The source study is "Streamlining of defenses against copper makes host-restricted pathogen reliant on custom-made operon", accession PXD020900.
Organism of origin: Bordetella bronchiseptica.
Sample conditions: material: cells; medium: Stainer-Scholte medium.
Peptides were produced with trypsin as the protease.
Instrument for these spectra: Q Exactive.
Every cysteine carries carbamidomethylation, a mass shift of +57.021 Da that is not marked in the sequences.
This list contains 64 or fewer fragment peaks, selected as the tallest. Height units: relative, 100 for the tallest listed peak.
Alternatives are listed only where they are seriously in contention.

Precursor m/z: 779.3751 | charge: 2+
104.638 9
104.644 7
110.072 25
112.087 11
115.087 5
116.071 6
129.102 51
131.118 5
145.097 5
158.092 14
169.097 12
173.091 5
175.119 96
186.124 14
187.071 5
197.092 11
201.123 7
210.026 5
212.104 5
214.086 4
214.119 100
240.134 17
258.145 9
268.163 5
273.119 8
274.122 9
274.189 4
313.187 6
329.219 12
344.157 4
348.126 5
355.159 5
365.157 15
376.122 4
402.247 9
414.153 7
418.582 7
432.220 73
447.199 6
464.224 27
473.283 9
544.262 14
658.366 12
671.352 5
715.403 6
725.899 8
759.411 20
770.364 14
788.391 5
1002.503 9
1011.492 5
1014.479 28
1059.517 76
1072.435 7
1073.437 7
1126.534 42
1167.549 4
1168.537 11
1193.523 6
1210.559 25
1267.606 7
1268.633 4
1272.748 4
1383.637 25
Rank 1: ICNRPEQIDAADR 99%
Calculated monoisotopic mass: 1556.7365 Da
Error: -0.6 ppm
Intensity explained: 36%
Bond coverage: 6 of 12
Protein match: Imidazole glycerol phosphate synthase subunit HisH (hisH, Q7WDY1)
Precursor neutral mass: 1556.736 Da
Peak labels:
112.087 imm. R-NH3
158.092 y_1-NH3+
175.119 y_1+
273.119 y_2-NH3+
274.122 b_2+
344.157 y_3-NH3+
355.159 internal-PEQ
432.220 y_4+
544.262 b_4+
770.364 b_6+
788.391 y_7+
1011.492 b_8+
1014.479 y_9+
1126.534 b_9+
1267.606 y_11-NH3+
1383.637 b_12+